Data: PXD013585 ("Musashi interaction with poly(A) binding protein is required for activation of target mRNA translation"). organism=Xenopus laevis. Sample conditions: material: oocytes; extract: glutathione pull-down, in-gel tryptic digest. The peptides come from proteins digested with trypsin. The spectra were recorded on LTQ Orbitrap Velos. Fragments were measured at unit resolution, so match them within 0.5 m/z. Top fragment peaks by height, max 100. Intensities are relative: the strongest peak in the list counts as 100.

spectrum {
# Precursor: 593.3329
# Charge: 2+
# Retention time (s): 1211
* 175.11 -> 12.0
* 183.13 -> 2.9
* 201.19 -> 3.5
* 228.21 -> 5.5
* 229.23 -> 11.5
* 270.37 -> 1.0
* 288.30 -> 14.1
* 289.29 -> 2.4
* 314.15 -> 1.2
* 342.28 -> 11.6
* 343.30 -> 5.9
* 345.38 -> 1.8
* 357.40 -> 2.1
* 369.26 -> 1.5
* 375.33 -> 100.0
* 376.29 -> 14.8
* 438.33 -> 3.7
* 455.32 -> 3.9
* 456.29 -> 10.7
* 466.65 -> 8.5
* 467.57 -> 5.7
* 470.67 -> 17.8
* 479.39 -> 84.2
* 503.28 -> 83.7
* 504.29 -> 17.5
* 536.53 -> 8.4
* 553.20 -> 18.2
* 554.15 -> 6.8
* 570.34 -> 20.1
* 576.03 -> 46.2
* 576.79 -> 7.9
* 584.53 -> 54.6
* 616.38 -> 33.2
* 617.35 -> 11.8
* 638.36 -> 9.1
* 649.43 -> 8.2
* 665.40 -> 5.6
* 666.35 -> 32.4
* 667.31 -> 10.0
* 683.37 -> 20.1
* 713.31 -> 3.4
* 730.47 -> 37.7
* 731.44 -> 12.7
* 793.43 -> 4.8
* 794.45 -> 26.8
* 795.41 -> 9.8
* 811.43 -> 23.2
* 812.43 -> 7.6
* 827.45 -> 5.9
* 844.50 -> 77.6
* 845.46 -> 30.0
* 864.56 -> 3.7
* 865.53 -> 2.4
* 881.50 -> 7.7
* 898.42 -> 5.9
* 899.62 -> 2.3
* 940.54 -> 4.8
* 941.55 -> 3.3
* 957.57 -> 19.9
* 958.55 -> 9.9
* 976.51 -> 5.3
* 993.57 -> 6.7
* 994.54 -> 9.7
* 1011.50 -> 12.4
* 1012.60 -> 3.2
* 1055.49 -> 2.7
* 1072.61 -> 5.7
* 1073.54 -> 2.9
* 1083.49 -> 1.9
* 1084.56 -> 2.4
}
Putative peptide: NNIDLLEKAR (confidence 0.60); or NNILDLEKAR (confidence 0.40)
Neutral mass: 1184.651 Da
Assignments (first sequence): 175.11 -> y1+; 201.19 -> a2+; 228.21 -> y2-H2O+; 229.23 -> b2+; 314.15 -> a3+; 342.28 -> b3+; 479.39 -> y8++; 503.28 -> y4+; 504.29 -> y4+ 13C; 536.53 -> y9++; 553.20 -> b5-NH3+; 554.15 -> b5-NH3+ 13C; 570.34 -> b5+; 584.53 -> precursor-H2O++; 616.38 -> y5+; 617.35 -> y5+ 13C; 665.40 -> b6-H2O+; 666.35 -> b6-NH3+; 667.31 -> b6-NH3+ 13C; 683.37 -> b6+; 794.45 -> b7-H2O+; 812.43 -> b7+; 827.45 -> y7-NH3+; 844.50 -> y7+; 845.46 -> y7+ 13C; 957.57 -> y8+; 958.55 -> y8+ 13C; 993.57 -> b9-H2O+; 994.54 -> b9-NH3+; 1011.50 -> b9+; 1012.60 -> b9+ 13C